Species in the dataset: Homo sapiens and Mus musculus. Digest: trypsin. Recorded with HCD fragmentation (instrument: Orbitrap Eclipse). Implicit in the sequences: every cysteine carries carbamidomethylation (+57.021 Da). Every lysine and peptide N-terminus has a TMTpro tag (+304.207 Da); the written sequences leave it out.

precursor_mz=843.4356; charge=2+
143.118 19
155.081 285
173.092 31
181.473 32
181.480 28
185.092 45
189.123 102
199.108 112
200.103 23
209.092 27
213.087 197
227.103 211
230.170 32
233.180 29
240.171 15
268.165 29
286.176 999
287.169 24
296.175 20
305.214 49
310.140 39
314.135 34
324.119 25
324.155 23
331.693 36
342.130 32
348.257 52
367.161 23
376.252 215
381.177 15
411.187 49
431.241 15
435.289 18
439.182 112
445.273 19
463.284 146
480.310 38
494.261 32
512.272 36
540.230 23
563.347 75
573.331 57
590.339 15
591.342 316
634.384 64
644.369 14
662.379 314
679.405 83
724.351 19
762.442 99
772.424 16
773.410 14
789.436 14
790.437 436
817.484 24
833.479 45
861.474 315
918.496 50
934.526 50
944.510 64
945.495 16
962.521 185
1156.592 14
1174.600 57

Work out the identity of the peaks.
y(2)+ (189.123), y(3)+ (286.176), y(5)+ (512.272), y(7)+ (724.351), b(1)+ (376.252), b(2)+ (463.284), b(3)+ (591.342), b(4)+ (662.379), b(5)+ (790.437), b(6)+ (861.474), b(7)+ (962.521), b(9)+ (1174.600), y(3)-H2O+ (268.165), y(5)-H2O+ (494.261), b(2)-H2O+ (445.273), b(3)-H2O+ (573.331), b(4)-H2O+ (644.369), b(5)-H2O+ (772.424), b(5)-NH3+ (773.410), b(7)-H2O+ (944.510), b(7)-NH3+ (945.495), b(9)-H2O+ (1156.592), a(1)+ (348.257), a(2)+ (435.289), a(3)+ (563.347), a(4)+ (634.384), a(5)+ (762.442), a(6)+ (833.479), a(7)+ (934.526), internal PG (155.081), internal AT (173.092), internal PD-CO (185.092), internal TP (199.108), internal QA (200.103), internal PE-H2O (209.092), internal PD (213.087), internal PE (227.103), internal PDP (310.140), internal TPD (314.135), internal DPE-H2O (324.119), internal PEP (324.155), internal DPE (342.130), internal PEPG (381.177), internal TPDP (411.187), internal PDPE (439.182), intact tag (305.214)

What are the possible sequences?
ASQAQATPDPEPGL
Confidence in the match: 99%
Runners-up: none found

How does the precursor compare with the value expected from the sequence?
The m/z calculates to 843.4369, so the error is -1.6 ppm.